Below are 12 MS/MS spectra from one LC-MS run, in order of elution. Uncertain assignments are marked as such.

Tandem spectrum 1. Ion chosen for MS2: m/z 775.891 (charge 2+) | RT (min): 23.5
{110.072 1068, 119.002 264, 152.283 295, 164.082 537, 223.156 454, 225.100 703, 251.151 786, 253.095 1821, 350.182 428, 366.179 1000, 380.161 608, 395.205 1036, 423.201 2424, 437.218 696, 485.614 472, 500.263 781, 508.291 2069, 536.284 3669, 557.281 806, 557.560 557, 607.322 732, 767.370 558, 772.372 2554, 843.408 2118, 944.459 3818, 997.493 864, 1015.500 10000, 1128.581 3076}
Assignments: y6 500.263, y7 557.281, y9 772.372, y10 843.408, y11 944.459, y12 1015.500, y13 1128.581, b4 423.201, b5 536.284, b6 607.322, y12-H2O 997.493, a4 395.205, a5 508.291, int HL-CO 223.156, int DH-CO 225.100, int HL 251.151, int DH 253.095, int DHL 366.179, int DHLA 437.218, Imm-H 110.072
Top hit: AVDHLATASQGPGGGGR (confidence 90%)
Modified residues: none; Protein match: TBC1 domain family member 25 (TBC1D25, Q3MII6); Order not shown by the fragments: A1-H4, S9-Q10, P12-R17

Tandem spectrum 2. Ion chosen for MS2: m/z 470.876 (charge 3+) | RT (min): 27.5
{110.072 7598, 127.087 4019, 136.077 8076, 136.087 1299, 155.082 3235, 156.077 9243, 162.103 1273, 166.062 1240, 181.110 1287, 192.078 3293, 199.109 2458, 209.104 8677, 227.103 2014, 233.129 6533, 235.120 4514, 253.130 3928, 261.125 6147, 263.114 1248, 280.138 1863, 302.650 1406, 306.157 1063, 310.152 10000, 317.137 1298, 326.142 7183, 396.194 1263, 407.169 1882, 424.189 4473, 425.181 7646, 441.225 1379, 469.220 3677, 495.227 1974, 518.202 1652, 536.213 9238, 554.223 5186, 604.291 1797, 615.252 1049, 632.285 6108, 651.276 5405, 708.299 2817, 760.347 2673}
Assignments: y1 156.077, y2 253.130, y3 310.152, y4 425.181, y5 554.223, y6 651.276, y6++ 326.142, y7 708.299, b2 209.104, b3 306.157, b4 469.220, b5 632.285, b7 760.347, y2-H2O 235.120, y4-H2O 407.169, y5-H2O 536.213, y6-H2O++ 317.137, a2 181.110, a4 441.225, a5 604.291, int GP-CO 127.087, int GP 155.082, int PE-CO 199.109, int PE 227.103, int PY-CO 233.129, int PY 261.125, int PYY 424.189, int PYYA 495.227, Imm-H 110.072, Imm-Y 136.077
Top hit: AHPYYAGPEDGPH (confidence 99%)
Modified residues: none; Protein match: TBC1 domain family member 25 (TBC1D25, Q3MII6); Order not shown by the fragments: A1-H2

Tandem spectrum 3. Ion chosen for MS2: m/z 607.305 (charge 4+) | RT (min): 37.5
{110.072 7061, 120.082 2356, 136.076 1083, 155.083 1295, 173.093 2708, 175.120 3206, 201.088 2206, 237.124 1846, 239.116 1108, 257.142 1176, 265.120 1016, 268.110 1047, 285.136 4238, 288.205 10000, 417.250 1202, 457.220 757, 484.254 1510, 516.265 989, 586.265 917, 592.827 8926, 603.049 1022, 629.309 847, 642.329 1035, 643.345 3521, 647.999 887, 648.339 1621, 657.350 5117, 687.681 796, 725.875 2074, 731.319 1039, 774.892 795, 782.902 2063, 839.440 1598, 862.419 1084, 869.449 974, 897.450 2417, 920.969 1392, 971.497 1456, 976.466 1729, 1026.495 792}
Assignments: y1 175.120, y2 288.205, y3 417.250, y5 643.345, y10++ 592.827, y11++ 657.350, y12++ 725.875, y12+++ 484.254, y13++ 782.902, y14++ 839.440, y15++ 920.969, y16++ 971.497, y16+++ 647.999, b2 201.088, b5 586.265, b7 862.419, b8 976.466, y7-NH3 869.449, y11-H2O++ 648.339, b6-H2O 731.319, a2 173.093, precursor-NH3++++ 603.049, int TY-CO 237.124, int HT 239.116, int FH-CO 257.142, int TY 265.120, int FH 285.136, Imm-H 110.072, Imm-F 120.082, Imm-Y 136.076
Top hit: AEFHTYLNHEGQLSRPEELR (confidence 99%)
Modified residues: none; Protein match: TBC1 domain family member 25 (TBC1D25, Q3MII6); Order not shown by the fragments: A1-E2, F3-H4, G11-R15, P16-E17

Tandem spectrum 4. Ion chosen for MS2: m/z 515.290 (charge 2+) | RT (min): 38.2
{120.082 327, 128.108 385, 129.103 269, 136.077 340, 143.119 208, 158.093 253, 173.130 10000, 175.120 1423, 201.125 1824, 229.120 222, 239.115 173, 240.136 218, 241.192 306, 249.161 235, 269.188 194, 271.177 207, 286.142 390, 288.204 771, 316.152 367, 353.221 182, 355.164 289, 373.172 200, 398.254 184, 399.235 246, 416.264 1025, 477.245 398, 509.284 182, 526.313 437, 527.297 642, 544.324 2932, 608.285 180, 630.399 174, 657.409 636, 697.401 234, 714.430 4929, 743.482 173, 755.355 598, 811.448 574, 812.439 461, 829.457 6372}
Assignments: y1 175.120, y2 288.204, y3 416.264, y4 544.324, y5 657.409, y6 714.430, y7 829.457, b2 201.125, b3 316.152, b4 373.172, y1-NH3 158.093, y2-NH3 271.177, y3-H2O 398.254, y3-NH3 399.235, y4-H2O 526.313, y4-NH3 527.297, y6-NH3 697.401, y7-H2O 811.448, b4-H2O 355.164, a2 173.130, int LD 229.120, int LDG 286.142
Top hit: SLDGLQQLR (confidence 99%)
Modified residues: none; Protein match: TBC1 domain family member 25 (TBC1D25, Q3MII6); Order not shown by the fragments: S1-L2

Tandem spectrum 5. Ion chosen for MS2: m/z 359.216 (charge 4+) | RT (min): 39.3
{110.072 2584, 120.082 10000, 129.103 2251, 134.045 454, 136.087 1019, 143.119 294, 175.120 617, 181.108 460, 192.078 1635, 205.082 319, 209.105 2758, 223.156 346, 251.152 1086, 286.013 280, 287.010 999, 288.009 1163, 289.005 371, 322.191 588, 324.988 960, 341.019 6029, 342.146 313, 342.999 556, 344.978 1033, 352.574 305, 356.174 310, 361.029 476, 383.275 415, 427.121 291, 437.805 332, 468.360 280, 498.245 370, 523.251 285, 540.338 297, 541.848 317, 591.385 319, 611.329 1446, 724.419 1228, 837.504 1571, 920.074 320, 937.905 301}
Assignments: y1 134.045, y2 205.082, y3 342.146, y4 498.245, y5 611.329, y6 724.419, y7 837.504, b3 356.174, int AH-CO 181.108, int AH 209.105, int HL-CO 223.156, int HL 251.152, int AHL 322.191, int LKLL 468.360, Imm-H 110.072, Imm-F 120.082
Top hit: FAHLKLLLRHAD (confidence 99%)
Modified residues: none; Protein match: TBC1 domain family member 25 (TBC1D25, Q3MII6); Order not shown by the fragments: F1-H3, L4-K5

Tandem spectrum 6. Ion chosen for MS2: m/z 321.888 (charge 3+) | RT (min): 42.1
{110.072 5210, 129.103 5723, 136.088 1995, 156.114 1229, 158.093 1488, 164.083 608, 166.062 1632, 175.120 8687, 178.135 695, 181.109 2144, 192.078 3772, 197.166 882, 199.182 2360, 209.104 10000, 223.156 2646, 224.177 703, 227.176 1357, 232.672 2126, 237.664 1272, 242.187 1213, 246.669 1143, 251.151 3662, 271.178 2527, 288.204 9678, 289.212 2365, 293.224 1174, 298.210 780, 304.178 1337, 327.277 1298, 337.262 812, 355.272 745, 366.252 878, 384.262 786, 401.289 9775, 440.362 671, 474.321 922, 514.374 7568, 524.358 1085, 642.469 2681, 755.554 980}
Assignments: y1 175.120, y2 288.204, y3 401.289, y4 514.374, y5 642.469, y6 755.554, y7+++ 298.210, b2 209.104, y1-NH3 158.093, y2-NH3 271.178, y3-NH3 384.262, b3-H2O 304.178, a2 181.109, int LL-CO 199.182, int HL-CO 223.156, int LL 227.176, int LK 242.187, int HL 251.151, int LKL 355.272, Imm-H 110.072
Top hit: AHLKLLLR (confidence 99%)
Modified residues: none; Protein match: TBC1 domain family member 25 (TBC1D25, Q3MII6); Order not shown by the fragments: none

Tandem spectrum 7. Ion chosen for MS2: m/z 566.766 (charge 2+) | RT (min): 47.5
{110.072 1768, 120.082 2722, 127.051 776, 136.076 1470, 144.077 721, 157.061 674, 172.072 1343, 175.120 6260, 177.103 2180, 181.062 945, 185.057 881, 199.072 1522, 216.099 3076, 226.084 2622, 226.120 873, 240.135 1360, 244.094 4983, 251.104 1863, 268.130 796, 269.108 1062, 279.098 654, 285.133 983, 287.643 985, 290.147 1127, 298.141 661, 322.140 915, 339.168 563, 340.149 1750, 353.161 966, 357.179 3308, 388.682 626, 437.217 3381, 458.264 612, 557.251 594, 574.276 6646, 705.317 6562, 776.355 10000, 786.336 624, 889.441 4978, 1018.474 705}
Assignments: y1 175.120, y2 290.147, y3 437.217, y4 574.276, y4++ 287.643, y5 705.317, y5++ 353.161, y6 776.355, y6++ 388.682, y7 889.441, y8 1018.474, b2 244.094, b3 357.179, y4-NH3 557.251, b2-H2O 226.084, b3-H2O 339.168, b3-NH3 340.149, a2 216.099, int MH 269.108, Imm-H 110.072, Imm-F 120.082
Top hit: NELAMHFDR (confidence 99%)
Modified residues: none; Protein match: TBC1 domain family member 25 (TBC1D25, Q3MII6); Order not shown by the fragments: none

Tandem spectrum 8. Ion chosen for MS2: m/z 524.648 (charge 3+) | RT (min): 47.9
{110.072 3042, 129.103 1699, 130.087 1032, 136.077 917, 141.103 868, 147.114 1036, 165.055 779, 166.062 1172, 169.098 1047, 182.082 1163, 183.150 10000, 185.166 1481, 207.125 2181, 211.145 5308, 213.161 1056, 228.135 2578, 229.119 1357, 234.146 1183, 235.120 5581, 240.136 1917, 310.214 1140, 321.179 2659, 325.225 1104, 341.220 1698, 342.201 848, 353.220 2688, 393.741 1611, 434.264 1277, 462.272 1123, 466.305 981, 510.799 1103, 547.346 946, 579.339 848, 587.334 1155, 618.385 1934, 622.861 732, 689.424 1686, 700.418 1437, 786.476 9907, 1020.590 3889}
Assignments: y1 147.114, y2 234.146, y3 321.179, y4 434.264, y5 547.346, y6 618.385, y7 689.424, y8 786.476, y8++ 393.741, y9++ 462.272, y10 1020.590, y10++ 510.799, b2 211.145, b3 310.214, y1-H2O 129.103, y1-NH3 130.087, y12-H2O++ 622.861, a2 183.150, int PA-CO 141.103, int PA 169.098, int LV-CO 185.166, int PH-CO 207.125, int LV 213.161, int VQ[Deamidated] 229.119, int PH 235.120, int PAA 240.136, int PAAL 353.220, int PAALI 466.305, int PHPAAL 587.334, Imm-H 110.072
Top hit: PLVQ[Deamidated]LPHPAALISSK (confidence 70%) or PLVQLPHPAALISSK selected as M+1 (confidence 30%)
Protein match: TBC1 domain family member 25 (TBC1D25, Q3MII6)

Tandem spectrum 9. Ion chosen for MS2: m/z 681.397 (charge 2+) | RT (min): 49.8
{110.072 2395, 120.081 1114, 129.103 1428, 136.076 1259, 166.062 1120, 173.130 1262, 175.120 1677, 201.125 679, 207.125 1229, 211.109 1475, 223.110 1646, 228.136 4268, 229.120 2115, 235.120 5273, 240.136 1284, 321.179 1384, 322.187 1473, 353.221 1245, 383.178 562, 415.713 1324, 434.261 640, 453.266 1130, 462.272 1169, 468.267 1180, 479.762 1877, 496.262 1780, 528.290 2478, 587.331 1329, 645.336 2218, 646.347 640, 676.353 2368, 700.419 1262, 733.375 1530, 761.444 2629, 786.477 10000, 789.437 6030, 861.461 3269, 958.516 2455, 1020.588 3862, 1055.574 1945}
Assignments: y3 321.179, y4 434.261, y8 786.477, y9++ 462.272, y10 1020.588, b2 229.120, y1-H2O 129.103, y9-H2O++ 453.266, b2-H2O 211.109, a2 201.125, int PAA 240.136, int PAAL 353.221, int PHPAAL 587.331, Imm-H 110.072
Top hit: VQ[Deamidated]LPHPAALISSK (confidence 80%) or VQLPHPAALISSK selected as M+1 (confidence 20%)
Protein match: TBC1 domain family member 25 (TBC1D25, Q3MII6)

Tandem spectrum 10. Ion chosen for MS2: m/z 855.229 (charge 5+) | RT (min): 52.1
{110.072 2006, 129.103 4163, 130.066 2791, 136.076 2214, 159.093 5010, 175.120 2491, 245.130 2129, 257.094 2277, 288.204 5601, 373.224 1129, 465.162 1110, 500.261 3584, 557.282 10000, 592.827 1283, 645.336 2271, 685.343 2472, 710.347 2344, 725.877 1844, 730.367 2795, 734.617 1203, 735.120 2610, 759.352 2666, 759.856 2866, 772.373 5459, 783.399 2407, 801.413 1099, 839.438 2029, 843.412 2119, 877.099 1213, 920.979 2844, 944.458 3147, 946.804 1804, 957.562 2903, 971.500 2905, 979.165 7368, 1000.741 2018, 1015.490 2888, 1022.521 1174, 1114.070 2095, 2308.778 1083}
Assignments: y1 175.120, y2 288.204, y10++ 592.827, y12++ 725.877, y14++ 839.438, y15++ 920.979, y16++ 971.500, y24+++ 946.804, y25+++ 979.165, b18-NH3++ 1015.490, int KPF 373.224, int YGED 465.162, Imm-H 110.072, Imm-Y 136.076, Imm-W 159.093
Top hit: WSYGEDVKPFKPPLSDAEFHTYLNHEGQLSRPEELR (confidence 90%)
Modified residues: none; Protein match: TBC1 domain family member 25 (TBC1D25, Q3MII6); Order not shown by the fragments: W1-K11, P13-H20, L23-N24, H25-E26, G27-E34

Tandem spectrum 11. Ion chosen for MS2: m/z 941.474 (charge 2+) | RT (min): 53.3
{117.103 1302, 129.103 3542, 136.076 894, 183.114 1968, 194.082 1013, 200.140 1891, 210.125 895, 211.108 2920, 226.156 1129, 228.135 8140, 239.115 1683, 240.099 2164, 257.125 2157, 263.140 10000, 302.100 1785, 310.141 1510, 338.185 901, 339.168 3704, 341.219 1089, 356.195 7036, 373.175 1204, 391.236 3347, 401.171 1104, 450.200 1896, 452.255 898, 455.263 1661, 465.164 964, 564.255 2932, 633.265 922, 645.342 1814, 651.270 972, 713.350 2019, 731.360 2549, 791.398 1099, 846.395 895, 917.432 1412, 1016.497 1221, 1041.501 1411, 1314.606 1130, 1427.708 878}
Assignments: y2 263.140, y3 391.236, y7 791.398, y9 1041.501, y11 1314.606, b2 228.135, b3 356.195, b4 455.263, b2-H2O 210.125, b2-NH3 211.108, b3-H2O 338.185, b3-NH3 339.168, a2 200.140, int KP 226.156, int QQ 257.125, int GED 302.100, int QVL 341.219, int GEDV 401.171, int YGED 465.164, Imm-Y 136.076
Top hit: VQQVLSWSYGEDVKPF (confidence 99%)
Modified residues: none; Protein match: TBC1 domain family member 25 (TBC1D25, Q3MII6); Order not shown by the fragments: V1-Q2, S6-W7, S8-Y9, G10-V13, P15-F16

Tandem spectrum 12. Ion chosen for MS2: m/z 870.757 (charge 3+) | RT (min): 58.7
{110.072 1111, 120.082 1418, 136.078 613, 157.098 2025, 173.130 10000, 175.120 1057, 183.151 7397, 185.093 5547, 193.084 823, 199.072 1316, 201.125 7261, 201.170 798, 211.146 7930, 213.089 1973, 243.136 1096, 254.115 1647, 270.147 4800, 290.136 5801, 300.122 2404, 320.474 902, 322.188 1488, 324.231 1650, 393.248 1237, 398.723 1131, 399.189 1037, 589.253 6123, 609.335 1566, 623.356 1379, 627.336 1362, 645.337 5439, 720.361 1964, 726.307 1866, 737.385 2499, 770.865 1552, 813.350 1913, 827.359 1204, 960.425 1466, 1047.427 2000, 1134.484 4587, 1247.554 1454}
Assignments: y2 193.084, y3 290.136, y6 589.253, y7 726.307, y8 813.350, y9 960.425, y10 1047.427, y11 1134.484, y12 1247.554, b2 201.125, b6 627.336, y14-H2O++ 720.361, b3-H2O 270.147, b4-H2O 399.189, b6-H2O 609.335, a2 173.130, int SP-CO 157.098, int PL-CO 183.151, int SP 185.093, int PL 211.146, int PD 213.089, int SPD 300.122, int PLL 324.231, Imm-H 110.072, Imm-F 120.082
Top hit: SLSEPLLNSPDPLLSSFSHPDSPSS (confidence 90%)
Modified residues: none; Protein match: TBC1 domain family member 25 (TBC1D25, Q3MII6); Order not shown by the fragments: S1-L2, S3-L6, L7-L13, P20-S22

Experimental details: Source species: Homo sapiens. Peptides were fragmented with HCD.